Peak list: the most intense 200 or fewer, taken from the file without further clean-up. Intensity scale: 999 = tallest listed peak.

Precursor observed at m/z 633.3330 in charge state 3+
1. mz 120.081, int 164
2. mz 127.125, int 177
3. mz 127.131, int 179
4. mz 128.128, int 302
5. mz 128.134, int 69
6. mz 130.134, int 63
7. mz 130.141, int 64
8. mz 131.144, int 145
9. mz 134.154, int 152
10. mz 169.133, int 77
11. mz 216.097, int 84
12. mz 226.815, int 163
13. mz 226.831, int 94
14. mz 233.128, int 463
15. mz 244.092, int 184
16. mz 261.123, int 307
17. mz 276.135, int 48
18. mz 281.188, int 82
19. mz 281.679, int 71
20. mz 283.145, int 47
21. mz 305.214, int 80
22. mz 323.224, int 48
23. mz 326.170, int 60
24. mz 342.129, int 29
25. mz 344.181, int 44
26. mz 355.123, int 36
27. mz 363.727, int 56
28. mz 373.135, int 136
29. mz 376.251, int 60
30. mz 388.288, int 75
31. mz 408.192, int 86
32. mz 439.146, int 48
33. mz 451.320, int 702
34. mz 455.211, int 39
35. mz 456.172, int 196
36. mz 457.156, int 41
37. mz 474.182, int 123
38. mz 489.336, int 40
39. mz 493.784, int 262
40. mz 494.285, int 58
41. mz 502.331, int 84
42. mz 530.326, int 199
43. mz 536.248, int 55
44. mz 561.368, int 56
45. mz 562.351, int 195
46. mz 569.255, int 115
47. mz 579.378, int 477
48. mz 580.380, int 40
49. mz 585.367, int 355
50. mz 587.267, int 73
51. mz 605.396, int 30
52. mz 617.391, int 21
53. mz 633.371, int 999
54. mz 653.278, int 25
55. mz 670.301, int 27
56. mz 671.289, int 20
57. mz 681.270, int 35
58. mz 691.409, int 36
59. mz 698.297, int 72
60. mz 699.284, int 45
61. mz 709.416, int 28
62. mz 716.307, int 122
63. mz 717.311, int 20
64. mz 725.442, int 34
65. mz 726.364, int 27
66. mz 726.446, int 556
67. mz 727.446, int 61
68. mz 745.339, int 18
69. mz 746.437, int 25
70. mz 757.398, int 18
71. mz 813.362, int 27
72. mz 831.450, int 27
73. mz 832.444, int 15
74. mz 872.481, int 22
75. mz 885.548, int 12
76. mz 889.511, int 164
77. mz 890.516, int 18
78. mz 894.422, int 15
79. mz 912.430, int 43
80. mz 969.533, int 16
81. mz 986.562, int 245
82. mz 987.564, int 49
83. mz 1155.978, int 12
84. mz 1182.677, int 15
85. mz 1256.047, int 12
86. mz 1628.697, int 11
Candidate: NEETLEPVPYFQK(+304.21) - 99%
Chemical formula: C81[13C]7H133N17[15N]2O27; Theoretical neutral mass: 1896.9794 Da; Precursor error: -1.2 ppm; Explained intensity: 71%; Measured neutral mass: 1896.977 Da; Stretches of unproven order: N1-E2
Explained peaks: 451.320: y1 | 726.446: y3 | 579.378: y2 | 233.128: int. PY-28 | 261.123: int. PY | 128.128: reporter ion | 493.784: y5^2 | 986.562: y5 | 456.172: b4-18 | 562.351: y2-17 | 244.092: b2 | 127.131: reporter ion | 127.125: reporter ion | 120.081: imm(F) | 889.511: y4 | 134.154: reporter ion | 131.144: reporter ion | 373.135: b3 | 474.182: b4 | 716.307: b6 | 569.255: b5-18 | 408.192: int. PYF | 216.097: a2 | 305.214: whole tag | 587.267: b5 | 698.297: b6-18 | 281.679: y2-17^2 | 128.134: reporter ion | 130.141: reporter ion | 130.134: reporter ion | 727.446: y3 13C | 326.170: int. EPV | 494.285: y5^2 13C | 561.368: y2-18 | 363.727: y3^2 | 536.248: int. PYFQ | 987.564: y5 13C | 276.135: int. FQ | 699.284: b6-17 | 344.181: int. ETL | 912.430: b8 | 457.156: b4-17 | 580.380: y2 13C | 355.123: b3-18 | 709.416: y3-17 | 813.362: b7 | 872.481: y4-17 | 717.311: b6 13C | 890.516: y4 13C | 969.533: y5-17 | 894.422: b8-18 | 1182.677: y7

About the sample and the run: Proteolysis was carried out with trypsin. The instrument in this experiment was Orbitrap Fusion Lumos.